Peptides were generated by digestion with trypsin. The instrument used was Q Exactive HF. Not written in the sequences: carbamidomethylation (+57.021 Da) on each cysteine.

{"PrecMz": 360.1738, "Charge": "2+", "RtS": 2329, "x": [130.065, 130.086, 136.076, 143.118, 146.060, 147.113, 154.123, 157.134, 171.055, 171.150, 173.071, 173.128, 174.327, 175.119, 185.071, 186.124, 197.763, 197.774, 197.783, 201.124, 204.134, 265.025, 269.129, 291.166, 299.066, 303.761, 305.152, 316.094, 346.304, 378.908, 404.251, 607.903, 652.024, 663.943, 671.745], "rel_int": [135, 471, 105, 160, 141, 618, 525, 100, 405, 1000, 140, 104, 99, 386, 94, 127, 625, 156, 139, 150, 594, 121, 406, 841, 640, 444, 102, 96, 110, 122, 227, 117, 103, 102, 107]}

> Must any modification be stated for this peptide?
Yes: cyclisation to pyroglutamate on the N-terminus and oxidation on M2.

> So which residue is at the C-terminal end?
The residue is lysine (K).

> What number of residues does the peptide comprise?
It contains 7 residues.

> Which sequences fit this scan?
(pyro)-QM(ox)GISGK (99%)

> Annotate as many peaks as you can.
| m/z | ion |
|---|---|
| 147.113 | y(1) |
| 204.134 | y(2) |
| 291.166 | y(3) |
| 404.251 | y(4) |
| 316.094 | b(3) |
| 130.086 | y(1)-NH3 |
| 186.124 | y(2)-H2O |
| 299.066 | b(3)-NH3 |

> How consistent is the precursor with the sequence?
The calculated m/z equals 360.1733; accordingly, the error equals +1.5 ppm.

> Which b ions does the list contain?
b3.